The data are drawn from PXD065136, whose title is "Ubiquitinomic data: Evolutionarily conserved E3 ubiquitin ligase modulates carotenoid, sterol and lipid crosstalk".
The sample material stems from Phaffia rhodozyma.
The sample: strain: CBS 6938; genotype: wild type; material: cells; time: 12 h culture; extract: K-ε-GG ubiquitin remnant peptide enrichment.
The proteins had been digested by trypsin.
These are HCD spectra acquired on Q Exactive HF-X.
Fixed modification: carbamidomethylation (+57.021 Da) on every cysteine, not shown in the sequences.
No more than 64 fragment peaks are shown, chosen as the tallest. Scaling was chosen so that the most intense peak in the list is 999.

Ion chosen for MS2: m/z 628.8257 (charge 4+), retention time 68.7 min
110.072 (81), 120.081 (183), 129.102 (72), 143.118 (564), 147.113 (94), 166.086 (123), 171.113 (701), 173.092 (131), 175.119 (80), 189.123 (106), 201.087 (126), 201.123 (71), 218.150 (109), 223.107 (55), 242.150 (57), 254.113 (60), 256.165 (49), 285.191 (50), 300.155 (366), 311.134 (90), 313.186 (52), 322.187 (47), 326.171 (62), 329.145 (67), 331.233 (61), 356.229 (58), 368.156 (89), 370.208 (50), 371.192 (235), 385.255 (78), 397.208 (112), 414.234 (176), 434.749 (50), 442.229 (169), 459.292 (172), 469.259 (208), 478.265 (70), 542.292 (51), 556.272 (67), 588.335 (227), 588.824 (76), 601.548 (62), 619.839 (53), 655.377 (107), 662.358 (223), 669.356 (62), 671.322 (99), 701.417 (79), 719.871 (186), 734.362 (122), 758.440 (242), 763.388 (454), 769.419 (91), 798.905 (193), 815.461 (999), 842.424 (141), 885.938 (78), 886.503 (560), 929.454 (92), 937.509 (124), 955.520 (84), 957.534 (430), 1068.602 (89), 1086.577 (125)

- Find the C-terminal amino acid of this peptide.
  Arginine, i.e. R.

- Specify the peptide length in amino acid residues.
  Peptide length = 22 residues.

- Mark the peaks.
  * 110.072 = imm(H)
* 120.081 = imm(F)
* 175.119 = y1
* 356.229 = b2
* 385.255 = y3
* 542.292 = b4
* 588.824 = y10^2
* 655.377 = b5
* 662.358 = y11^2
* 719.871 = y12^2
* 763.388 = y13^2
* 798.905 = y14^2
* 842.424 = y15^2
* 885.938 = y16^2
* 929.454 = y17^2

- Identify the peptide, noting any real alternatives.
  K[GG]LADLSSSASDFNRPGHMVPLR
Match probability: 0.99
Next best: none found
Further peaks fit a co-eluting peptide: GLEAAGGIEGALAK [z=2] - y1 147.113, b2 171.113, y2 218.150, b3 300.155, y3 331.233, b4 371.192, b5 442.229, y5 459.292, b7 556.272, y6 588.335, b8 669.356, y7 701.417, y8 758.440, y9 815.461, y10 886.503, y11 957.534, y12 1086.577